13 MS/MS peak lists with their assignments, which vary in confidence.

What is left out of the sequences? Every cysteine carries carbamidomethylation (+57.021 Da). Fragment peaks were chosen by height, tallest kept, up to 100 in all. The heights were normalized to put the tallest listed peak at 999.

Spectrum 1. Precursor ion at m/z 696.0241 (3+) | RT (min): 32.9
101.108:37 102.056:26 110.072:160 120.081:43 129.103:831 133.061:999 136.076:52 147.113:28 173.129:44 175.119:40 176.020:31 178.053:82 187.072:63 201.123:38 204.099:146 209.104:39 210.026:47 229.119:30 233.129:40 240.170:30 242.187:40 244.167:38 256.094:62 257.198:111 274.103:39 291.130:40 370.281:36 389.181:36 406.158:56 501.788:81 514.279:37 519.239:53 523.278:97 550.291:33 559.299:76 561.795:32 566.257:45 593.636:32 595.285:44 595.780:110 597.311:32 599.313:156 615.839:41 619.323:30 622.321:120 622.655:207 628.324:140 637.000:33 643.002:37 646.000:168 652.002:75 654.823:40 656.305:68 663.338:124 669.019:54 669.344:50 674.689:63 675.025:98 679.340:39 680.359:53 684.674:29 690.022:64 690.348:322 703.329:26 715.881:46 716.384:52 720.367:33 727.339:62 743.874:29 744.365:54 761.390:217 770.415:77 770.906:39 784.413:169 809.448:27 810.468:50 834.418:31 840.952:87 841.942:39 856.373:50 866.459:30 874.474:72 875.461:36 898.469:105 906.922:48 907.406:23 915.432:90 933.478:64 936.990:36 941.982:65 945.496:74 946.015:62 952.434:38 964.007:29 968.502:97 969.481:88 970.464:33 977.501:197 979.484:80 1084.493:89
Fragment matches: [(133.061, "y1+ +N"), (204.099, "y2+ +A"), (291.130, "y3+ +S"), (406.158, "y4+ +D"), (519.239, "y5+ +I"), (656.305, "y6+ +H"), (727.339, "y7+ +A"), (856.373, "y8+ +E"), (969.481, "y9+ +L"), (1084.493, "y10+ +D"), (663.338, "y12++ +LK"), (915.432, "y16++"), (979.484, "y17++ +K"), (257.198, "b2+ +KK"), (129.103, "b2++"), (370.281, "b3+ +L"), (761.390, "b6+ +EM(ox)D"), (874.474, "b7+ +L"), (501.788, "b8++ +K"), (559.299, "b9++ +D"), (615.839, "b10++ +L"), (680.359, "b11++ +E"), (715.881, "b12++ +A"), (784.413, "b13++ +H"), (840.952, "b14++ +I"), (898.469, "b15++ +D"), (941.982, "b16++ +S"), (977.501, "b17++ +A"), (187.072, "y2-NH3+"), (274.103, "y3-NH3+"), (952.434, "y9-NH3+"), (654.823, "y12-NH3++"), (906.922, "y16-NH3++"), (970.464, "y17-H2O++"), (240.170, "b2-NH3+"), (744.365, "b6-NH3+"), (810.468, "b7-CH4SO+"), (550.291, "b9-H2O++"), (933.478, "b16-NH3++"), (968.502, "b17-H2O++"), (101.108, "a1+"), (674.689, "precursor-CH4SO+++"), (690.022, "precursor-H2O+++"), (690.348, "precursor-NH3+++"), (201.123, "int(DL-CO)"), (209.104, "int(AH)"), (229.119, "int(DL)"), (242.187, "int(KL)"), (102.056, "imm E"), (110.072, "imm H"), (675.025, "precursor-CH4SO+++ iso1"), (716.384, "b12++ iso1")]
Best match: KKLEM(ox)DLKDLEAHIDSAN 99%
Chemical formula: C88H148N24O32S | Cleavages seen: 15 of 17 | Precursor neutral mass: 2085.050 Da

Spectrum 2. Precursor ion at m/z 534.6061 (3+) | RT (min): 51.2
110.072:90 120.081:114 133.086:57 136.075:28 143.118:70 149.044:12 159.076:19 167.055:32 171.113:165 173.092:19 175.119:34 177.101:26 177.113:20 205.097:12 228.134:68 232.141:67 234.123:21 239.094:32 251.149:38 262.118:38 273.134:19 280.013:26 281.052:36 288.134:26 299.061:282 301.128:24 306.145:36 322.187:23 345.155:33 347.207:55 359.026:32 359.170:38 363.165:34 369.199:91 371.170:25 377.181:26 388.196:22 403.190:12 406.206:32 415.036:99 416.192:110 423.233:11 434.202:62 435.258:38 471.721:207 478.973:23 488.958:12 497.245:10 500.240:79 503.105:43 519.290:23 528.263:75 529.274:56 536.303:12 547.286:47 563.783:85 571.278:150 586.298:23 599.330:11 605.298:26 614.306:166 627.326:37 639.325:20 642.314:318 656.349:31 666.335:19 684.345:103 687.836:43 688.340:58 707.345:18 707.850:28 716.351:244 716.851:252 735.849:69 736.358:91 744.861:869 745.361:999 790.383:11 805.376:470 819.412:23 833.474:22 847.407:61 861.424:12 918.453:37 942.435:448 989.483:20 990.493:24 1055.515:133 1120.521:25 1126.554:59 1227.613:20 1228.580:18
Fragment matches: [(175.119, "y1+ +R"), (232.141, "y2+ +G"), (369.199, "y3+ +H"), (500.240, "y4+ +M"), (571.278, "y5+ +A"), (642.314, "y6+ +A"), (805.376, "y7+ +Y"), (403.190, "y7++"), (942.435, "y8+ +H"), (471.721, "y8++"), (1055.515, "y9+ +L"), (528.263, "y9++"), (1126.554, "y10+ +A"), (563.783, "y10++"), (1227.613, "y11+ +T"), (614.306, "y11++"), (687.836, "y12++ +F"), (716.351, "y13++ +G"), (744.861, "y14++ +G"), (171.113, "b2+ +IG"), (228.134, "b3+ +G"), (547.286, "b6+ +FTA"), (605.298, "y11-H2O++"), (707.345, "y13-H2O++"), (735.849, "y14-H2O++"), (529.274, "b6-H2O+"), (143.118, "a2+"), (519.290, "a6+"), (173.092, "int(TA)"), (177.101, "int(GF-CO)"), (205.097, "int(GF)"), (251.149, "int(LH)"), (262.118, "int(GGF)"), (273.134, "int(HY-CO)"), (288.134, "int(GFT-H2O)"), (301.128, "int(HY)"), (306.145, "int(GFT)"), (322.187, "int(ALH)"), (363.165, "int(GGFT)"), (377.181, "int(GFTA)"), (423.233, "int(TALH)"), (110.072, "imm H"), (120.081, "imm F"), (136.075, "imm Y"), (688.340, "y12++ iso1"), (707.850, "y13-H2O++ iso1"), (716.851, "y13++ iso1"), (745.361, "y14++ iso1")]
Best match: IGGFTALHYAAMHGR 99%
Chemical formula: C72H108N22O18S | Cleavages seen: 14 of 14 | Precursor neutral mass: 1600.796 Da

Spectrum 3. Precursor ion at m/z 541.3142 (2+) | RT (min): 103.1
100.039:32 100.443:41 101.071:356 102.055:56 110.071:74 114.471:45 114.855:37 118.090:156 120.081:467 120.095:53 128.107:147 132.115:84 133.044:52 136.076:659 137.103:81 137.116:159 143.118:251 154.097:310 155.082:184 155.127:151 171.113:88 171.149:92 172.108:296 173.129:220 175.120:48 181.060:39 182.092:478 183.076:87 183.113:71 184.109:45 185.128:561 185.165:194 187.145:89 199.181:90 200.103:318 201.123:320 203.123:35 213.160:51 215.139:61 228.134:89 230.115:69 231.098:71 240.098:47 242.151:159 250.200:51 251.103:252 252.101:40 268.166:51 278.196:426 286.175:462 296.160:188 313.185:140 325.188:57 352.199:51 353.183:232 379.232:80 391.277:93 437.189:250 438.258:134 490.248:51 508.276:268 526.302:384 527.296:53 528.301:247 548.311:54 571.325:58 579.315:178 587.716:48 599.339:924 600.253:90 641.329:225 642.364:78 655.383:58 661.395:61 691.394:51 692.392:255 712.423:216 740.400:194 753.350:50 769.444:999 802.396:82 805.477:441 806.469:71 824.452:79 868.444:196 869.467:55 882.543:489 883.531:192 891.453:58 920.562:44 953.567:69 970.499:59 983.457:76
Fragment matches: no ion series assigned
Best match: no confident match
Precursor neutral mass: 1080.614 Da

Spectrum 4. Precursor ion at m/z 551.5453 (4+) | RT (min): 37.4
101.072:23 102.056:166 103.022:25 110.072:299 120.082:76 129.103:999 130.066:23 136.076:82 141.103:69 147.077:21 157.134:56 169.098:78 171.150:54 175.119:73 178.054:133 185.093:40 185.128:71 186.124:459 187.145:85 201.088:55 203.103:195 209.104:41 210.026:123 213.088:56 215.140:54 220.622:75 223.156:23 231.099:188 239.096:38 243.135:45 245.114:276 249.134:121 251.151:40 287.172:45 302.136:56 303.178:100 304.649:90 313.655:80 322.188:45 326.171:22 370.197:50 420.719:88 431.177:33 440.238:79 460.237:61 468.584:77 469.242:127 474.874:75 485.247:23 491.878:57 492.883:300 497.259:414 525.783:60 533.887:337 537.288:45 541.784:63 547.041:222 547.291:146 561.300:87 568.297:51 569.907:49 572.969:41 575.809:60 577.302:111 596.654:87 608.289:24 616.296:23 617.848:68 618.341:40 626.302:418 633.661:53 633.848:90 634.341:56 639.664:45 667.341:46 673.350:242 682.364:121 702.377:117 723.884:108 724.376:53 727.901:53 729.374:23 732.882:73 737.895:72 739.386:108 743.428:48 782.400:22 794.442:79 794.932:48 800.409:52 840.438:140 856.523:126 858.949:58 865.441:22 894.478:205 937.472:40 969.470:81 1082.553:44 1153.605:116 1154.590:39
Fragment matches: [(175.119, "y1+ +R"), (303.178, "y2+ +Q"), (440.238, "y3+ +H"), (220.622, "y3++"), (497.259, "y4+ +G"), (249.134, "y4++"), (626.302, "y5+ +E"), (313.655, "y5++"), (739.386, "y6+ +L"), (370.197, "y6++"), (840.438, "y7+ +T"), (420.719, "y7++"), (969.470, "y8+ +E"), (485.247, "y8++"), (1082.553, "y9+ +L"), (541.784, "y9++"), (1153.605, "y10+ +A"), (577.302, "y10++"), (633.848, "y11++ +I"), (702.377, "y12++ +H"), (468.584, "y12+++"), (737.895, "y13++ +A"), (794.442, "y14++ +I"), (858.949, "y15++ +E"), (572.969, "y15+++"), (894.478, "y16++ +A"), (596.654, "y16+++"), (639.664, "y17+++ +E"), (673.350, "y18+++ +T"), (537.288, "y19++++ +K"), (186.124, "b2+ +GK"), (287.172, "b3+ +T"), (616.296, "b6+ +EAE"), (729.374, "b7+ +I"), (800.409, "b8+ +A"), (937.472, "b9+ +H"), (469.242, "b9++"), (525.783, "b10++ +I"), (561.300, "b11++ +A"), (617.848, "b12++ +L"), (682.364, "b13++ +E"), (732.882, "b14++ +T"), (634.341, "b18+++"), (608.289, "y5-H2O+"), (304.649, "y5-H2O++"), (568.297, "y10-H2O++"), (169.098, "b2-NH3+"), (782.400, "b8-H2O+"), (460.237, "b9-H2O++"), (723.884, "b14-H2O++"), (724.376, "b14-NH3++"), (547.041, "precursor-H2O++++"), (547.291, "precursor-NH3++++"), (157.134, "int(IA-CO)"), (185.128, "int(IA)"), (187.145, "int(TL-CO)"), (201.088, "int(EA)"), (203.103, "int(TE-CO)"), (209.104, "int(AH)"), (213.088, "int(TE-H2O)"), (215.140, "int(TL)"), (223.156, "int(HI-CO)"), (231.099, "int(TE)"), (243.135, "int(EI)"), (251.151, "int(HI)"), (302.136, "int(TEA)"), (322.188, "int(IAH)"), (431.177, "int(TEAE)"), (101.072, "imm Q"), (102.056, "imm E"), (110.072, "imm H")]
Best match: GKTEAEIAHIALETLEGHQR 99%
Chemical formula: C94H155N29O32 | Cleavages seen: 19 of 19 | Precursor neutral mass: 2202.152 Da

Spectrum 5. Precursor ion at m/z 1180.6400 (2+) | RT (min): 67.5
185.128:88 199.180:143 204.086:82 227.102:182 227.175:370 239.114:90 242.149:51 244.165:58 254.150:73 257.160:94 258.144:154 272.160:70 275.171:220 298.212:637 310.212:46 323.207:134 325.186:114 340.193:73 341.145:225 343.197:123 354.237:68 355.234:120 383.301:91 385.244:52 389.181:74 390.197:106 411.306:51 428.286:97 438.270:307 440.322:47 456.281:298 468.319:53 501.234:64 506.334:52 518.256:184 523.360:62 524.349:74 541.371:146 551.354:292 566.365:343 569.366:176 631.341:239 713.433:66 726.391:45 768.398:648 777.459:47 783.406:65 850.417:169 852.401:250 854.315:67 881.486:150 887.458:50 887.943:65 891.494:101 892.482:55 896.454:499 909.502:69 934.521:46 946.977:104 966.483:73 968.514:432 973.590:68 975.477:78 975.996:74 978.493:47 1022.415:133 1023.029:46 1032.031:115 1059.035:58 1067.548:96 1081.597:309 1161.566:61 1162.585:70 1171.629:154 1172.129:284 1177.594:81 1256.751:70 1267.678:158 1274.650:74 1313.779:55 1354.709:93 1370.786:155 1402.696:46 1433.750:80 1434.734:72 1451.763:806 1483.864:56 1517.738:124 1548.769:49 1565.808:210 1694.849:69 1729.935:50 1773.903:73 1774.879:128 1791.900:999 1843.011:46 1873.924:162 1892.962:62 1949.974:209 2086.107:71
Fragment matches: [(275.171, "y2+ +QK"), (390.197, "y3+ +D"), (518.256, "y4+ +Q"), (631.341, "y5+ +L"), (768.398, "y6+ +H"), (881.486, "y7+ +L"), (968.514, "y8+ +S"), (1081.597, "y9+ +L"), (1267.678, "y10+ +W"), (1354.709, "y11+ +S"), (1451.763, "y12+ +P"), (726.391, "y12++"), (1565.808, "y13+ +N"), (783.406, "y13++"), (1694.849, "y14+ +E"), (1791.900, "y15+ +P"), (896.454, "y15++"), (1892.962, "y16+ +T"), (946.977, "y16++"), (1949.974, "y17+ +G"), (1032.031, "y18++ +L"), (1067.548, "y19++ +A"), (227.175, "b2+ +LL"), (298.212, "b3+ +A"), (468.319, "b5+ +LG"), (569.366, "b6+ +T"), (909.502, "b9+ +PEN"), (1729.935, "b16+"), (1843.011, "b17+ +L"), (2086.107, "b19+ +QD"), (257.160, "y2-H2O+"), (258.144, "y2-NH3+"), (501.234, "y4-NH3+"), (1433.750, "y12-H2O+"), (1434.734, "y12-NH3+"), (1548.769, "y13-NH3+"), (1773.903, "y15-H2O+"), (1774.879, "y15-NH3+"), (887.943, "y15-NH3++"), (966.483, "y17-H2O++"), (1023.029, "y18-H2O++"), (1059.035, "y19-NH3++"), (551.354, "b6-H2O+"), (891.494, "b9-H2O+"), (892.482, "b9-NH3+"), (199.180, "a2+"), (440.322, "a5+"), (541.371, "a6+"), (1171.629, "precursor-H2O++"), (1172.129, "precursor-NH3++"), (185.128, "int(LA)"), (227.102, "int(PE)"), (242.149, "int(LQ)"), (254.150, "int(LGT-H2O)"), (272.160, "int(LGT)"), (341.145, "int(PEN)"), (343.197, "int(ALGT)"), (355.234, "int(LALG)")]
Best match: LLALGTPENPSWLSLHLQDQK 99%
Chemical formula: C107H170N28O32 | Cleavages seen: 18 of 20 | Precursor neutral mass: 2359.265 Da

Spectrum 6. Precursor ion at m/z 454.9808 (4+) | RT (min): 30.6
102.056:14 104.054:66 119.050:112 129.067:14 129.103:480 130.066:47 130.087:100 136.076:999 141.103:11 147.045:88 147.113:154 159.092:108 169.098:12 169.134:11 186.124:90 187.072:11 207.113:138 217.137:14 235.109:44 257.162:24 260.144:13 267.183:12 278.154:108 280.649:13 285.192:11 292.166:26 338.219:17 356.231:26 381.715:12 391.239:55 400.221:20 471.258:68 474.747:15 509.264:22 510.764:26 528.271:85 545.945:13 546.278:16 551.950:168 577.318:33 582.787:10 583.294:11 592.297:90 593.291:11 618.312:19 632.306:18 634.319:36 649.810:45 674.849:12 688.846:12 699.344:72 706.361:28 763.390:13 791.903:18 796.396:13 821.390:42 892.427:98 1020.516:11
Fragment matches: [(147.113, "y1+ +K"), (278.154, "y2+ +M"), (391.239, "y3+ +L"), (577.318, "y4+ +W"), (706.361, "y5+ +E"), (821.390, "y6+ +N(deam)"), (892.427, "y7+ +A"), (1020.516, "y8+ +K"), (510.764, "y8++"), (592.297, "y9++ +Y"), (649.810, "y10++ +D"), (699.344, "y11++ +V"), (763.390, "y12++ +K"), (509.264, "y12+++"), (791.903, "y13++ +G"), (528.271, "y13+++"), (551.950, "y14+++ +A"), (235.109, "b2+ +YA"), (634.319, "b6+"), (129.103, "y1-H2O+"), (130.087, "y1-NH3+"), (260.144, "y2-H2O+"), (280.649, "y4-NH3++"), (583.294, "y9-H2O++"), (207.113, "a2+"), (129.067, "int(AG)"), (186.124, "int(GK)"), (187.072, "int(AN(deam))"), (257.162, "int(AGK)"), (285.192, "int(GKV)"), (292.166, "int(YK)"), (356.231, "int(AGKV)"), (400.221, "int(GKVD)"), (102.056, "imm E"), (104.054, "imm M"), (136.076, "imm Y"), (159.092, "imm W")]
Best match: YAGKVDYKAN(deam)EWLMK 99%
Chemical formula: C84H125N19O24S | Cleavages seen: 14 of 14 | Precursor neutral mass: 1815.894 Da

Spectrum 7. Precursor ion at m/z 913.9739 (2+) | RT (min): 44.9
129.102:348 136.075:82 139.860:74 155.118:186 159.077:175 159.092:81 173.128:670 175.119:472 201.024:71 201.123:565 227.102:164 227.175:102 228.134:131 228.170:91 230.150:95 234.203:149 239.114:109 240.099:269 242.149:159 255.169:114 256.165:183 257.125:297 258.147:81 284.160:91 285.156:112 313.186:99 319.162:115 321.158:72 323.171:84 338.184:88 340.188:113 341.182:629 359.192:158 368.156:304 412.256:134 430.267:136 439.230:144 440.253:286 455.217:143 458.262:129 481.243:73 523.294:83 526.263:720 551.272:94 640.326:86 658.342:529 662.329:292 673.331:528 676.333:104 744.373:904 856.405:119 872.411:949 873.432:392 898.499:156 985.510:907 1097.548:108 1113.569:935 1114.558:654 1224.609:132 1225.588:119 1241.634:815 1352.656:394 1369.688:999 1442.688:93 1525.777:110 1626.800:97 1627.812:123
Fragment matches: [(175.119, "y1+ +R"), (338.184, "y2+ +Y"), (439.230, "y3+ +T"), (526.263, "y4+ +S"), (673.331, "y5+ +F"), (744.373, "y6+ +A"), (872.411, "y7+ +Q"), (985.510, "y8+ +L"), (1113.569, "y9+ +Q"), (1241.634, "y10+ +Q"), (1369.688, "y11+ +Q"), (1525.777, "y13+ +GV"), (1626.800, "y14+ +T"), (201.123, "b2+ +SL"), (359.192, "b4+ +TG"), (458.262, "b5+ +V"), (321.158, "y2-NH3+"), (1224.609, "y10-NH3+"), (1352.656, "y11-NH3+"), (676.333, "y11-H2O++"), (284.160, "b3-H2O+"), (341.182, "b4-H2O+"), (440.253, "b5-H2O+"), (173.128, "a2+"), (430.267, "a5+"), (159.077, "int(TG)"), (228.134, "int(VQ)"), (242.149, "int(QL)"), (257.125, "int(QQ)"), (258.147, "int(TGV)"), (285.156, "int(GVQ)"), (313.186, "int(LQA)"), (136.075, "imm Y"), (1627.812, "y14+ iso1")]
Best match: SLTGVQQQLQAFSTYR 99%
Chemical formula: C80H127N23O26 | Cleavages seen: 14 of 15 | Precursor neutral mass: 1825.933 Da

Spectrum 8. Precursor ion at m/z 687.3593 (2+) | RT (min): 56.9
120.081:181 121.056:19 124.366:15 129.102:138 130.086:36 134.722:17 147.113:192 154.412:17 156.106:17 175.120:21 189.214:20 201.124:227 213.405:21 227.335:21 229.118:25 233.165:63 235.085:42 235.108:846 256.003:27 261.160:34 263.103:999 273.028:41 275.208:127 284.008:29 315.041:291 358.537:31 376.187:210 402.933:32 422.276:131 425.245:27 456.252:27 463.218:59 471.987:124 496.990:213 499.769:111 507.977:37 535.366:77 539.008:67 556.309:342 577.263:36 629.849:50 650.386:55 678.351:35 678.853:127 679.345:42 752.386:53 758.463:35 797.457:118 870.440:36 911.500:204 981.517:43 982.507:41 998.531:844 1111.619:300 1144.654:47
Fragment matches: [(147.113, "y1+ +K"), (275.208, "y2+ +K"), (422.276, "y3+ +F"), (535.366, "y4+ +I"), (650.386, "y5+ +D"), (797.457, "y6+ +F"), (911.500, "y7+ +N"), (456.252, "y7++"), (998.531, "y8+ +S"), (499.769, "y8++"), (1111.619, "y9+ +L"), (556.309, "y9++"), (629.849, "y10++ +F"), (263.103, "b2+ +DF"), (376.187, "b3+ +L"), (463.218, "b4+ +S"), (577.263, "b5+ +N"), (129.102, "y1-H2O+"), (130.086, "y1-NH3+"), (235.108, "a2+"), (678.351, "precursor-H2O++"), (201.124, "int(LS)"), (229.118, "int(DI)"), (233.165, "int(FL-CO)"), (261.160, "int(FL)"), (120.081, "imm F")]
Best match: DFLSNFDIFKK 99%
Chemical formula: C66H96N14O18 | Cleavages seen: 10 of 10 | Precursor neutral mass: 1372.704 Da

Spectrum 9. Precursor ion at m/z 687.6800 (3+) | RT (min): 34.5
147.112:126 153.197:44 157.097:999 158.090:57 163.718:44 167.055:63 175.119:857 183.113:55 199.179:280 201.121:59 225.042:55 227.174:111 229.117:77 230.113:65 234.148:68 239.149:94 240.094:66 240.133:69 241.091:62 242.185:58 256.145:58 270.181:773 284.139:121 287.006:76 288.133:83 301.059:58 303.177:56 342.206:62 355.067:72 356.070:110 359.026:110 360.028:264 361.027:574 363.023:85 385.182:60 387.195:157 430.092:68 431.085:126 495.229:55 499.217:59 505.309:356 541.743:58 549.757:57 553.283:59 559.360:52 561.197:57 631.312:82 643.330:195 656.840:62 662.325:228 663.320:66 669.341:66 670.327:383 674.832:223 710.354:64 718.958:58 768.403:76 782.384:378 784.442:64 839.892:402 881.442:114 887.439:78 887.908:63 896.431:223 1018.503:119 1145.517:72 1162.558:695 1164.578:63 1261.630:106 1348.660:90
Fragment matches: [(175.119, "y1+ +R"), (505.309, "y4+ +TTK"), (881.442, "y7+ +NFD"), (1018.503, "y8+ +H"), (1162.558, "y10+ +GS"), (1261.630, "y11+ +V"), (631.312, "y11++"), (1348.660, "y12+ +S"), (674.832, "y12++"), (710.354, "y13++ +A"), (782.384, "y15++ +GS"), (839.892, "y16++ +D"), (896.431, "y17++ +L"), (157.097, "b1+ +(carb)-I"), (270.181, "b2+ +L"), (158.090, "y1-NH3+"), (887.439, "y17-H2O++"), (242.185, "a2+"), (199.179, "int(LL-CO)"), (227.174, "int(LL)"), (229.117, "int(LD)")]
Best match: (carb)-ILLDGSASVGSHNFDTTKR 90%
Chemical formula: C87H141N27O31 | Cleavages seen: 12 of 18 | Precursor neutral mass: 2060.018 Da

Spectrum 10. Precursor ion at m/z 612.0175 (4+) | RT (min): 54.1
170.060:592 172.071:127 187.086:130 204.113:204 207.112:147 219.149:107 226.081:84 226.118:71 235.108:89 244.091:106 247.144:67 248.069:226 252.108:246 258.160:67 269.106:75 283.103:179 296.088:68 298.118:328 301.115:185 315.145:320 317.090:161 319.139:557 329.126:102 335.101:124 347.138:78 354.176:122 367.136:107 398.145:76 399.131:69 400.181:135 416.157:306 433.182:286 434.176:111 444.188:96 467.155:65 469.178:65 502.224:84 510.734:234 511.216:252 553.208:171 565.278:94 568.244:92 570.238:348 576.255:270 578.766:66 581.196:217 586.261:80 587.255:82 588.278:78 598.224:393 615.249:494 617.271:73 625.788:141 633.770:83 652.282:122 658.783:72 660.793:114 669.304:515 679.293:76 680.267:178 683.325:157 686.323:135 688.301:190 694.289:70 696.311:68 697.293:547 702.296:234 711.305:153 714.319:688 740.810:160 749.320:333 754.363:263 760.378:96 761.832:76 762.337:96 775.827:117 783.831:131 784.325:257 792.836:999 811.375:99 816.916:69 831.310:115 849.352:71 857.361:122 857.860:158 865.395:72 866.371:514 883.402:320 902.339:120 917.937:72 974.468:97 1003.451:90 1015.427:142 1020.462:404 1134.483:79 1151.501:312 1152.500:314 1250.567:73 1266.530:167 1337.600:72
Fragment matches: [(319.139, "y2+ +HY"), (433.182, "y3+ +N"), (570.238, "y4+ +H"), (683.325, "y5+ +L"), (754.363, "y6+ +A"), (883.402, "y7+ +E"), (1020.462, "y8+ +H"), (510.734, "y8++"), (1151.501, "y9+ +M"), (576.255, "y9++"), (1250.567, "y10+ +V"), (625.788, "y10++"), (1337.600, "y11+ +S"), (669.304, "y11++"), (749.320, "y12++ +C"), (792.836, "y13++ +S"), (866.371, "y14++ +F"), (315.145, "b2+ +WQ"), (444.188, "b3+ +Q(deam)"), (615.249, "b5+ +GN"), (714.319, "b6+ +V"), (416.157, "y3-NH3+"), (865.395, "y7-H2O+"), (502.224, "y8-NH3++"), (1134.483, "y9-NH3+"), (617.271, "y10-NH3++"), (660.793, "y11-NH3++"), (740.810, "y12-NH3++"), (783.831, "y13-H2O++"), (784.325, "y13-NH3++"), (857.361, "y14-H2O++"), (857.860, "y14-NH3++"), (298.118, "b2-NH3+"), (598.224, "b5-NH3+"), (696.311, "b6-H2O+"), (697.293, "b6-NH3+"), (587.255, "a5+"), (686.323, "a6+"), (172.071, "int(GN)"), (207.112, "int(FS-CO)"), (219.149, "int(VF-CO)"), (235.108, "int(FS)"), (247.144, "int(VF)"), (248.069, "int(SC)"), (252.108, "int(HN)"), (269.106, "int(MH)"), (301.115, "int(Q(deam)GN)"), (317.090, "int(SCS-H2O)"), (329.126, "int(CSV-H2O)"), (335.101, "int(SCS)"), (347.138, "int(CSV)"), (398.145, "int(MHE)"), (400.181, "int(Q(deam)GNV)"), (1152.500, "y9+ iso1")]
Best match: WQQ(deam)GNVFSCSVMHEALHNHY 80%; or WQQGN(deam)VFSCSVMHEALHNHY 20%
The peaks do not settle the modification site.
Precursor neutral mass: 2444.041 Da

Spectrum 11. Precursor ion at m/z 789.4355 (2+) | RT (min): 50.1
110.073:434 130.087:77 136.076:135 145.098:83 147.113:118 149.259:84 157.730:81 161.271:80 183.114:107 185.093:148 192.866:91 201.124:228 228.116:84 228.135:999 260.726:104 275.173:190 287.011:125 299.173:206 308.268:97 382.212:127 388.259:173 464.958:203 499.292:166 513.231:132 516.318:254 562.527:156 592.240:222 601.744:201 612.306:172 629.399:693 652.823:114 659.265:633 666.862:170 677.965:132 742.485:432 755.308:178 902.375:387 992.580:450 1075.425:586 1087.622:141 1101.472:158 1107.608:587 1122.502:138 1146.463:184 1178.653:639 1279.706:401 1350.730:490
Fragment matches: [(147.113, "y1+ +K"), (275.173, "y2+ +Q"), (388.259, "y3+ +L"), (516.318, "y4+ +Q"), (629.399, "y5+ +L"), (742.485, "y6+ +L"), (992.580, "y8+ +SY"), (1107.608, "y9+ +D"), (1178.653, "y10+ +A"), (1279.706, "y11+ +T"), (1350.730, "y12+ +A"), (228.135, "b3+ +GAV"), (299.173, "b4+ +A"), (130.087, "y1-NH3+"), (499.292, "y4-NH3+"), (666.862, "y12-H2O++"), (382.212, "b5-H2O+"), (136.076, "imm Y")]
Best match: GAVATADSYLLQLQK 99%
Chemical formula: C70H116N18O23 | Cleavages seen: 11 of 14 | Precursor neutral mass: 1576.856 Da

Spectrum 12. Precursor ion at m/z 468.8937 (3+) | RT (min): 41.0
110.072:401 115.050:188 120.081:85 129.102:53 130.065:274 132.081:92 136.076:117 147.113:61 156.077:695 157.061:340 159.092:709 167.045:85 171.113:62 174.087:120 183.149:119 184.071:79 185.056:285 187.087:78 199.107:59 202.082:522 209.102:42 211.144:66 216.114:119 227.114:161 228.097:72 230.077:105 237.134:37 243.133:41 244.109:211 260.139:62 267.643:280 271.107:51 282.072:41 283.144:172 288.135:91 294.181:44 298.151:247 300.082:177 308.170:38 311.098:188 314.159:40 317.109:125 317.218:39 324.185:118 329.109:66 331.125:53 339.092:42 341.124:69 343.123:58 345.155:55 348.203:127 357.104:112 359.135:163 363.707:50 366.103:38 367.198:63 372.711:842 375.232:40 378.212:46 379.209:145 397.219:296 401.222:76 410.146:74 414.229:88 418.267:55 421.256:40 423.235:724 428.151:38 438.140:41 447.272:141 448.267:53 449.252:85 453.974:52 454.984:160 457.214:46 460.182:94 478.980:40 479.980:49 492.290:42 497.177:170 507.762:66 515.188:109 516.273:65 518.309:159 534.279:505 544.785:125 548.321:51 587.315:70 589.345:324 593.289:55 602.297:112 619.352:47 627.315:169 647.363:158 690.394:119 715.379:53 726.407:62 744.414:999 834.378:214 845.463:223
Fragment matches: [(156.077, "y1+ +H"), (227.114, "y2+ +A"), (298.151, "y3+ +A"), (397.219, "y4+ +V"), (534.279, "y5+ +H"), (267.643, "y5++"), (647.363, "y6+ +L"), (324.185, "y6++"), (744.414, "y7+ +P"), (372.711, "y7++"), (845.463, "y8+ +T"), (423.235, "y8++"), (516.273, "y9++ +W"), (544.785, "y10++ +G"), (602.297, "y11++ +D"), (202.082, "b2+ +SN"), (317.109, "b3+ +D"), (209.102, "y2-H2O+"), (379.209, "y4-H2O+"), (414.229, "y8-H2O++"), (593.289, "y11-H2O++"), (184.071, "b2-H2O+"), (185.056, "b2-NH3+"), (300.082, "b3-NH3+"), (357.104, "b4-NH3+"), (174.087, "a2+"), (171.113, "int(VA)"), (183.149, "int(PL-CO)"), (199.107, "int(TP)"), (211.144, "int(PL)"), (216.114, "int(GW-CO)"), (230.077, "int(ND)"), (237.134, "int(HV)"), (244.109, "int(GW)"), (260.139, "int(WT-CO)"), (288.135, "int(WT)"), (308.170, "int(HVA)"), (345.155, "int(GWT)"), (348.203, "int(PLH)"), (359.135, "int(DGW)"), (421.256, "int(LHVA)"), (447.272, "int(PLHV)"), (449.252, "int(TPLH)"), (460.182, "int(DGWT)"), (518.309, "int(PLHVA)"), (589.345, "int(PLHVAA)"), (110.072, "imm H"), (159.092, "imm W")]
Best match: SNDGWTPLHVAAH 99%
Chemical formula: C62H89N19O19 | Cleavages seen: 11 of 12 | Precursor neutral mass: 1403.659 Da

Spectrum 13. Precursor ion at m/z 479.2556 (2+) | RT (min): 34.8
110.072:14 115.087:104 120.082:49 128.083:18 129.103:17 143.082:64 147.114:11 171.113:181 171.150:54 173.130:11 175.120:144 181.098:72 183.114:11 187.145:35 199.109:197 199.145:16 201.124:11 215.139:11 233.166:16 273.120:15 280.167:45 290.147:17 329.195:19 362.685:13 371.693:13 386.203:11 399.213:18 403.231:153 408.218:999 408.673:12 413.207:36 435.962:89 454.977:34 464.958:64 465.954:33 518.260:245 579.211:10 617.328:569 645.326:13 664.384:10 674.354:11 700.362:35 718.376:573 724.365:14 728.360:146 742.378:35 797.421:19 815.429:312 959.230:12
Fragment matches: [(175.120, "y1+ +R"), (290.147, "y2+ +N(deam)"), (403.231, "y3+ +L"), (518.260, "y4+ +D"), (617.328, "y5+ +V"), (718.376, "y6+ +T"), (815.429, "y7+ +P"), (408.218, "y7++"), (143.082, "b2+ +AA"), (273.120, "y2-NH3+"), (386.203, "y3-NH3+"), (700.362, "y6-H2O+"), (797.421, "y7-H2O+"), (399.213, "y7-H2O++"), (115.087, "a2+"), (171.113, "int(PT-CO)"), (173.130, "int(TV-CO)"), (181.098, "int(PT-H2O)"), (183.114, "int(TV-H2O)"), (199.109, "int(PT)"), (201.124, "int(TV)"), (413.207, "int(PTVD)")]
Best match: AAPTVDLN(deam)R 99%
Chemical formula: C40H68N12O15 | Cleavages seen: 7 of 8 | Precursor neutral mass: 956.497 Da

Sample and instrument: The specimen is from Homo sapiens. Fragmentation was done with HCD.